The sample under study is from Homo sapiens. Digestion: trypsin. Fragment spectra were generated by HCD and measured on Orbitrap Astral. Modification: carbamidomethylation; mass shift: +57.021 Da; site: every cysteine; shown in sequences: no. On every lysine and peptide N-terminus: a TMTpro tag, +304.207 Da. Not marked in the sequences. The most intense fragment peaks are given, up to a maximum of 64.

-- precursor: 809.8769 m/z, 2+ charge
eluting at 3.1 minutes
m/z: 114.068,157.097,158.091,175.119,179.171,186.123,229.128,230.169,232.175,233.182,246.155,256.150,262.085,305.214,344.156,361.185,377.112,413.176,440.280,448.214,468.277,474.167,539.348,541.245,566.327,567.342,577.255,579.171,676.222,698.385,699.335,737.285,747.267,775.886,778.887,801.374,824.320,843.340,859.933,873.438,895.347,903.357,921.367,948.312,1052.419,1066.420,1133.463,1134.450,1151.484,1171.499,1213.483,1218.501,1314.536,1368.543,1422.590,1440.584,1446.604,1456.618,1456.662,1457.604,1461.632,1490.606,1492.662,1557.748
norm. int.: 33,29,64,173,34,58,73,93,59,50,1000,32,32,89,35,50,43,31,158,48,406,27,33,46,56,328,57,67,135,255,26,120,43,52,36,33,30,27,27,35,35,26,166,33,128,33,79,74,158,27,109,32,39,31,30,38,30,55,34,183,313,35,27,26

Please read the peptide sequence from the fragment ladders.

The precursor sits at m/z 809.8769 with charge 2+, so the neutral mass is 1617.739 Da.

With water plus a proton (19.018) as the starting point, the y ladder from the C-terminus reads:
y1 175.119: +156.101 = R
y2 246.155: +71.036 = A
y3 361.185: +115.030 = D
y4 448.214: +87.029 = S
y5 577.255: +129.041 = E
y6 737.285: +160.030 = C(+57.02)
y7 824.320: +87.035 = S
y8 921.367: +97.047 = P
y9 1052.419: +131.052 = M
y10 1151.484: +99.065 = V
From the last y ion up to MH+: 467.26 = Y with the terminal +304.21

b-ion ladder, read starting at the N-terminus, from a single proton (1.007):
b1 468.277: +467.270 = Y with the terminal +304.21
b2 567.342: +99.065 = V
b3 698.385: +131.043 = M

Matched to YVMPSCESDAR, 1617.745 Da calc.

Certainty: 0.99
Explained peaks:
158.09,y1-NH3
175.12,y1
229.13,y2-NH3
246.16,y2
305.21,tag ion
344.16,y3-NH3
361.19,y3
377.11,int. SCE
440.28,a1
448.21,y4
468.28,b1
474.17,int. PSCE
539.35,a2
567.34,b2
577.26,y5
676.22,int. PSCESD
698.39,b3
737.29,y6
801.37,precursor-NH3 2+
824.32,y7
903.36,y8-H2O
921.37,y8
1052.42,y9
1133.46,y10-H2O
1134.45,y10-NH3
1151.48,y10